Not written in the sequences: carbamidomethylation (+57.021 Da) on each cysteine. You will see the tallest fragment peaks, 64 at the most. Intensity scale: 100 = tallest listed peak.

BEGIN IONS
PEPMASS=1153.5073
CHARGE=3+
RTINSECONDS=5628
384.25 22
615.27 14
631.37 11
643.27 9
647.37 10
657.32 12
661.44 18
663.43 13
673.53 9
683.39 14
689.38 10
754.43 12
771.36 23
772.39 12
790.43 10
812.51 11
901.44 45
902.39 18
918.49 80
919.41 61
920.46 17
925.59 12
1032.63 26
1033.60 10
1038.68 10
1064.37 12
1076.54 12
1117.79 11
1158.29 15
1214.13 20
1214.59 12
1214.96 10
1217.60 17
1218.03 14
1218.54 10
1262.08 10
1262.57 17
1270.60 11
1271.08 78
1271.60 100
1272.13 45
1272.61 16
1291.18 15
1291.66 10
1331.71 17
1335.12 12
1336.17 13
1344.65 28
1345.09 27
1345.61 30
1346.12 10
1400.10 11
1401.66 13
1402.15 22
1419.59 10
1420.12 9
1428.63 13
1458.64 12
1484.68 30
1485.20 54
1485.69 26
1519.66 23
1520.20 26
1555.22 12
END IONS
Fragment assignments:
661.44,y6
790.43,y7 +E
1032.63,y9 +LE
1331.71,y12 +DAL
1076.54,y19^2
1344.65,y23^2
1401.66,y24^2 +N
657.32,b6
771.36,b7 +N
918.49,b8 +F
1270.60,b22^2
1335.12,b23^2 +E
1484.68,b26^2 +EGL
1519.66,b13-H2O
901.44,b8-NH3 or y8-H2O
1033.60,y9+i
ID: VDEEALNFPYEDDFDNDVDALLEEGLCAP(ox)K
How sure: 0.40

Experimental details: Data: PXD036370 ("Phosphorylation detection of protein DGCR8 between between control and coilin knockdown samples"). Sample organism: Homo sapiens. SDS-PAGE band of DGCR8 excised, reduced with DTT, alkylated with iodoacetamide, in-gel trypsin digested; nanoLC C18 90 min gradient; Orbitrap Fusion positive mode DDA, Orbitrap MS1, ion trap CID MS/MS. Experimental condition: material: DGCR8 protein gel band; genotype: control; extract: in-gel tryptic digest. Digestion: trypsin. Recorded with CID fragmentation (instrument: Orbitrap Fusion). Low-resolution MS/MS; allow 0.5 m/z on fragment masses.